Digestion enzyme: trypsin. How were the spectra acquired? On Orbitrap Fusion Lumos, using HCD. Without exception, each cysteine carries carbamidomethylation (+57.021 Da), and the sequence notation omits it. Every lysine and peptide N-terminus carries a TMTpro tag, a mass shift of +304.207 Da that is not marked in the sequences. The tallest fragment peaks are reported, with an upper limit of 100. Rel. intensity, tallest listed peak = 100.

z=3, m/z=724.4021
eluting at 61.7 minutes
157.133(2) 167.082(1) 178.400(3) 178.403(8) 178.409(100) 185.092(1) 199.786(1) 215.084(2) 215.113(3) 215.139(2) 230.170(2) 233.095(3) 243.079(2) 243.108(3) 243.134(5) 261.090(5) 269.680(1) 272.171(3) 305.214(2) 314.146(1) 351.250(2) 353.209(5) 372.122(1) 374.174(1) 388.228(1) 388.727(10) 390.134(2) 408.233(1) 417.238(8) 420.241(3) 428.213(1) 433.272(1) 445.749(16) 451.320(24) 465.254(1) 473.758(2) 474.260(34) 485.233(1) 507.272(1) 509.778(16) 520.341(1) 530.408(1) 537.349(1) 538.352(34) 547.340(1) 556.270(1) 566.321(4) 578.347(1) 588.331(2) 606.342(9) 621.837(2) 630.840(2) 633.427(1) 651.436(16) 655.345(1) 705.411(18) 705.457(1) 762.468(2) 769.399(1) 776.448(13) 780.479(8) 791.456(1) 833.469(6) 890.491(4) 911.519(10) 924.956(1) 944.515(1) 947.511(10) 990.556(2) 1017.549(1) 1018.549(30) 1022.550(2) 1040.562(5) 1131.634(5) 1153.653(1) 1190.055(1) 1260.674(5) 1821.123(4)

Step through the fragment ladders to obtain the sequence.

The precursor ion at m/z 724.4021 carries charge 3+, so its neutral mass is 2170.184 Da.

The y ladder begins at 19.018 (water plus a proton) and is read from the C-terminus:
y1 451.320: +432.302 = K(+304.21)
y2 538.352: +87.032 = S
y3 651.436: +113.084 = L/I
y4 780.479: +129.043 = E
y5 911.519: +131.040 = M
y6 1040.562: +129.043 = E
y7 1153.653: +113.091 = L/I
From the final y ion to the full peptide (MH+): 1017.54 = residues not identified by this step

Starting from a proton (1.007), the b series reads from the N-terminus:
b1 420.241: +419.234 = D with the terminal +304.21
b2 507.272: +87.031 = S
b3 606.342: +99.070 = V
b4 705.411: +99.069 = V
b5 776.448: +71.037 = A
b6 833.469: +57.021 = G
b7 890.491: +57.022 = G
b8 947.511: +57.020 = G
b9 1018.549: +71.038 = A
b10 1131.634: +113.085 = L/I
b11 1260.674: +129.040 = E

The spectrum is assigned to DSVVAGGGAIEMELSK, calculated mass 2170.180 Da. Caveat: nothing in these steps tells L from I.

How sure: high, 99%
Peak labels: y1 at 451.320, y2 at 538.352, y2(2+) at 269.680, y3 at 651.436, y4 at 780.479, y5 at 911.519, y6 at 1040.562, y7 at 1153.653, b1 at 420.241, b2 at 507.272, b3 at 606.342, b4 at 705.411, b5 at 776.448, b6 at 833.469, b7 at 890.491, b8 at 947.511, b9 at 1018.549, b10 at 1131.634, b11 at 1260.674, y2-18 at 520.341, y3-18 at 633.427, y4-18 at 762.468, y6-18 at 1022.550, b3-18 at 588.331, a3 at 578.347, a9 at 990.556, int IE-28 at 215.139, int EM-28 at 233.095, int EM-18 at 243.079, int AGGG at 243.108, int IE at 243.134, int EM at 261.090, int EME-18 at 372.122, int IEM at 374.174, int EME at 390.134, tag ion at 305.214